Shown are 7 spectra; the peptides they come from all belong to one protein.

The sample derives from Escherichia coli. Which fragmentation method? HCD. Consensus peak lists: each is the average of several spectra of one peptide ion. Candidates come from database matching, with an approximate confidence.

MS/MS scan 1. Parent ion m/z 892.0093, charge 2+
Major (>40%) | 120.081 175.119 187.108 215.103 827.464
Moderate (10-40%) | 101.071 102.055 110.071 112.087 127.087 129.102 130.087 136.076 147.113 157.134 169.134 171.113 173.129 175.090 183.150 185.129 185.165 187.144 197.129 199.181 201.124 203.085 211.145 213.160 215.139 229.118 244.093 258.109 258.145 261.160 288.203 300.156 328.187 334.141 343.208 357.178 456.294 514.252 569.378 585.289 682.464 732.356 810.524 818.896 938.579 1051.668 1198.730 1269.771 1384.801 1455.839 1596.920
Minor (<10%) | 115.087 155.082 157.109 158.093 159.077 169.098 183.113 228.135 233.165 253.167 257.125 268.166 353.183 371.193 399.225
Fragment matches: 187.108 y2, 343.208 y3, 456.294 y4, 569.378 y5, 682.464 y6, 810.524 y7, 938.579 y8, 1051.668 y9, 1198.730 y10, 1269.771 y11, 1384.801 y12, 1455.839 y13, 215.103 b2, 328.187 b3, 399.225 b4, 514.252 b5, 585.289 b6, 732.356 b7, 1596.920 b14, 169.098 y2-H2O, 157.134 internal IA-CO, 185.129 internal IA, 185.165 internal VI-CO, 213.160 internal VI, 233.165 internal FL-CO, 257.125 internal QQ, 258.109 internal ADA, 261.160 internal FL, 300.156 internal IAD, 334.141 internal DAF, 371.193 internal IADA, 101.071 Imm-Q, 112.087 Imm-R-NH3, 120.081 Imm-F
Match: DVIADAFLQQILLRPA
Confidence: confident
Lower-ranked matches: -

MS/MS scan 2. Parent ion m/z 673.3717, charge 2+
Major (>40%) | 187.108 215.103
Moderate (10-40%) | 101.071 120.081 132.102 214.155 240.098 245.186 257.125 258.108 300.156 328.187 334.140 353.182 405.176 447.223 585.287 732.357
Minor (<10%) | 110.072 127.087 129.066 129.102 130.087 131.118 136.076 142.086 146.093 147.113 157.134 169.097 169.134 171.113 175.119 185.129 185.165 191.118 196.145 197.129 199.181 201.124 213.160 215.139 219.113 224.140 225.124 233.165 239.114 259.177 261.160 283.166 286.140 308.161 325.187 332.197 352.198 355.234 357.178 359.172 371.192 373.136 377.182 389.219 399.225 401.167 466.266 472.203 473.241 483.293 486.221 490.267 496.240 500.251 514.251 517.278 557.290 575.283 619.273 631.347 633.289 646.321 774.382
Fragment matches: 132.102 y1, 245.186 y2, 215.103 b2, 328.187 b3, 399.225 b4, 514.251 b5, 585.287 b6, 732.357 b7, 355.234 y3-H2O, 483.293 y4-H2O, 496.240 b5-H2O, 187.108 a2, 557.290 a6, 157.134 internal IA-CO, 185.129 internal IA, 185.165 internal VI-CO, 191.118 internal AF-CO, 213.160 internal VI, 219.113 internal AF, 233.165 internal FL-CO, 257.125 internal QQ, 258.108 internal ADA, 261.160 internal FL, 300.156 internal IAD, 332.197 internal AFL, 334.140 internal DAF, 371.192 internal IADA, 389.219 internal FLQ, 405.176 internal ADAF, 447.223 internal DAFL, 517.278 internal FLQQ, 101.071 Imm-Q, 120.081 Imm-F
Match: DVIADAFLQQIL
Confidence: confident
Lower-ranked matches: -

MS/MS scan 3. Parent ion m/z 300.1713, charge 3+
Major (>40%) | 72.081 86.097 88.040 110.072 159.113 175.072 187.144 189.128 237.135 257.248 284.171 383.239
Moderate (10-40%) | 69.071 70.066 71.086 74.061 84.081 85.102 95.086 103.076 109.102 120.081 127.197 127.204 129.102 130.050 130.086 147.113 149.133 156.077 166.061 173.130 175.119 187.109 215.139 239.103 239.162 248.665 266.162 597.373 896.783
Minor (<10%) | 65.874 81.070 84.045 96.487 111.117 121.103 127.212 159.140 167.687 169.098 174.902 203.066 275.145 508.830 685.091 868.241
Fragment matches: 147.113 y1, 74.061 y1^2, 284.171 y2, 383.239 y3, 248.665 y4^2, 597.373 y5, 203.066 b2, 129.102 y1-H2O, 130.086 y1-NH3, 266.162 y2-H2O, 88.040 a1, 175.072 a2, 72.081 Imm-V, 84.081 Imm-K-NH3, 86.097 Imm-L/I, 110.072 Imm-H
Match: DSVTLVHK
Confidence: confident
Lower-ranked matches: -

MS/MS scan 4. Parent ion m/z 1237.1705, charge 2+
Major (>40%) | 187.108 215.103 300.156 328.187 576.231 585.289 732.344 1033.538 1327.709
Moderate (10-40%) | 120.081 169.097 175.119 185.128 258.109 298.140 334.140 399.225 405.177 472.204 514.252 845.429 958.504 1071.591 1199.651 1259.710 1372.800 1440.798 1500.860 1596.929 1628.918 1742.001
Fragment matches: 1033.538 y9, 1259.710 y11, 1372.800 y12, 1500.860 y13, 1628.918 y14, 1742.001 y15, 215.103 b2, 328.187 b3, 399.225 b4, 514.252 b5, 585.289 b6, 732.344 b7, 845.429 b8, 1327.709 b12, 1440.798 b13, 1596.929 b14, 185.128 y2-H2O, 187.108 a2, 169.097 internal PA, 258.109 internal ADA, 298.140 internal PAE, 300.156 internal IAD, 334.140 internal DAF, 405.177 internal ADAF, 576.231 internal PAEYD, 120.081 Imm-F
Match: DVIADAFLQQILLRPAEYDVIA
Confidence: confident
Lower-ranked matches: -

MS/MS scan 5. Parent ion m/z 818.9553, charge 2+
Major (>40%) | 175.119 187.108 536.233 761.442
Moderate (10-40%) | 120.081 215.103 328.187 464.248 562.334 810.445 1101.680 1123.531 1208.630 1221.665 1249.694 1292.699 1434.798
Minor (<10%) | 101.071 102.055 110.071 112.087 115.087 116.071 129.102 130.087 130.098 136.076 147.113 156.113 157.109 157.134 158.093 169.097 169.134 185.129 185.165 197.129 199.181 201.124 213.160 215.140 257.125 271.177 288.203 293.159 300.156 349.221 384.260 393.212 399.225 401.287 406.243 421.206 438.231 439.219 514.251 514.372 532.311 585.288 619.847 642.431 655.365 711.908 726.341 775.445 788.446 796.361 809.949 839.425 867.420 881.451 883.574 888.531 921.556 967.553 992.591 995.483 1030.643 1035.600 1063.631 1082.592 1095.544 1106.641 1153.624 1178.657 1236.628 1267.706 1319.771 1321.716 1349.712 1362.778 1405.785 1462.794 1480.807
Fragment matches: 175.119 y1, 288.203 y2, 401.287 y3, 514.372 y4, 642.431 y5, 883.574 y7, 1030.643 y8, 1101.680 y9, 619.847 y10^2, 655.365 y11^2, 711.908 y12^2, 761.442 y13^2, 215.103 b2, 328.187 b3, 399.225 b4, 536.233 b5, 867.420 b8, 995.483 b9, 1123.531 b10, 1236.628 b11, 1349.712 b12, 1462.794 b13, 157.109 y1-H2O, 158.093 y1-NH3, 271.177 y2-NH3, 384.260 y3-NH3, 1221.665 y10-NH3, 1292.699 y11-NH3, 1405.785 y12-NH3, 187.108 a2, 839.425 a8, 1095.544 a10, 1208.630 a11, 1321.716 a12, 1434.798 a13, 809.949 parent-H2O^2, 810.445 parent-NH3^2, 157.134 internal IA-CO, 185.129 internal IA, 185.165 internal VI-CO, 213.160 internal VI, 257.125 internal QQ, 421.206 internal VIAD[Cation:Na], 101.071 Imm-Q, 112.087 Imm-R-NH3, 120.081 Imm-F
Match: DVIADAFLQQILLR with a sodium ion in place of a proton (+21.982 Da); the site is not settled
Confidence: confident
Lower-ranked matches: -

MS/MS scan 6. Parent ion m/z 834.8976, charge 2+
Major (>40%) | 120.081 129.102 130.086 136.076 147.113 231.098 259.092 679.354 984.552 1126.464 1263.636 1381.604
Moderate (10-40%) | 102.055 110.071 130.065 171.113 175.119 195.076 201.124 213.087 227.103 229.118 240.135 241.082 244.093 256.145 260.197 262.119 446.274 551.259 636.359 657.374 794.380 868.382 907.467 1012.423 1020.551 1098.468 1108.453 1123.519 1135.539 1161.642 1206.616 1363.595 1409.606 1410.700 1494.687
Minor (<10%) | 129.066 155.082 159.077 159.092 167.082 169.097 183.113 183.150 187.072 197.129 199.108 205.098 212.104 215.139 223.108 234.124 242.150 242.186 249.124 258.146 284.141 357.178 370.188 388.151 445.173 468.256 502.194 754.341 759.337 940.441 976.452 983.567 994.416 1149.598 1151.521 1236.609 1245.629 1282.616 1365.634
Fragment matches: 147.113 y1, 260.197 y2, 446.274 y3, 657.374 y6, 794.380 y7, 907.467 y8, 1020.551 y9, 1149.598 y10, 1206.616 y11, 1263.636 y12, 1410.700 y13, 259.092 b2, 1012.423 b9, 1126.464 b11, 1409.606 b13, 129.102 y1-H2O, 130.086 y1-NH3, 242.186 y2-H2O, 1245.629 y12-H2O, 241.082 b2-H2O, 388.151 b3-H2O, 445.173 b4-H2O, 502.194 b5-H2O, 994.416 b9-H2O, 1108.453 b11-H2O, 102.055 a1, 231.098 a2, 1098.468 a11, 1381.604 a13, 155.082 internal GP, 159.077 internal GE-CO, 187.072 internal GE, 205.098 internal FG, 212.104 internal GGP, 244.093 internal GGE, 256.145 internal PW-CO, 262.119 internal FGG, 284.141 internal PW, 357.178 internal GGEL, 120.081 Imm-F, 159.092 Imm-W
Match: EEFGGELIDGGPWLK plus a sodium ion in place of a proton (+21.982 Da), site not determined
Confidence: confident
Lower-ranked matches: -

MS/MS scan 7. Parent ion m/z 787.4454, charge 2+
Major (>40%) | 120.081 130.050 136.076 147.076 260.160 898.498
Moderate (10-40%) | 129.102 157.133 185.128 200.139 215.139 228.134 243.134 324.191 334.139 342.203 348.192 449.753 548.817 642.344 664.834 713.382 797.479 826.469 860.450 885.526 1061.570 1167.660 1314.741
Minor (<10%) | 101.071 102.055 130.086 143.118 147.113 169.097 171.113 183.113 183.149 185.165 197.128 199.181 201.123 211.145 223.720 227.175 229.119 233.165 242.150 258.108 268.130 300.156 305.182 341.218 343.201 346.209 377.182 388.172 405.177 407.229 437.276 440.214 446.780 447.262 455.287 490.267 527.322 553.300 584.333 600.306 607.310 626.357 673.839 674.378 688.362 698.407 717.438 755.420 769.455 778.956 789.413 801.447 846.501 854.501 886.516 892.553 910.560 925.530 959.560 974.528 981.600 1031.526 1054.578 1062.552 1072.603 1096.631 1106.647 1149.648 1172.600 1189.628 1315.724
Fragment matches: 147.076 y1, 260.160 y2, 407.229 y3, 243.134 b2, 342.203 b3, 455.287 b4, 698.407 b6, 797.479 b7, 910.560 b8, 981.600 b9, 1096.631 b10, 548.817 b10^2, 1167.660 b11, 584.333 b11^2, 1314.741 b12, 130.050 y1-NH3, 242.150 y2-H2O, 324.191 b3-H2O, 437.276 b4-H2O, 892.553 b8-H2O, 446.780 b8-H2O^2, 1149.648 b11-H2O, 102.055 a1, 215.139 a2, 157.133 internal IA-CO, 185.128 internal IA, 258.108 internal ADA, 300.156 internal IAD, 334.139 internal DAF, 343.201 internal KDV, 405.177 internal ADAF, 101.071 Imm-Q, 120.081 Imm-F, 1315.724 b12 isotope
Match: EIVIKDVIADAFLQ
Confidence: confident
Lower-ranked matches: -

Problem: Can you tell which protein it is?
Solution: Isocitrate dehydrogenase [NADP] (icd, P08200).

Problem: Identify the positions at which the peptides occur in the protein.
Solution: DSVTLVHK (223-230), EEFGGELIDGGPWLK (251-265), EIVIKDVIADAFLQ (274-287), DVIADAFLQQIL (279-290), DVIADAFLQQILLR (279-292), DVIADAFLQQILLRPA (279-294), DVIADAFLQQILLRPAEYDVIA (279-300).

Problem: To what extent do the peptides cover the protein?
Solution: Covered residues: 50/416 (12%).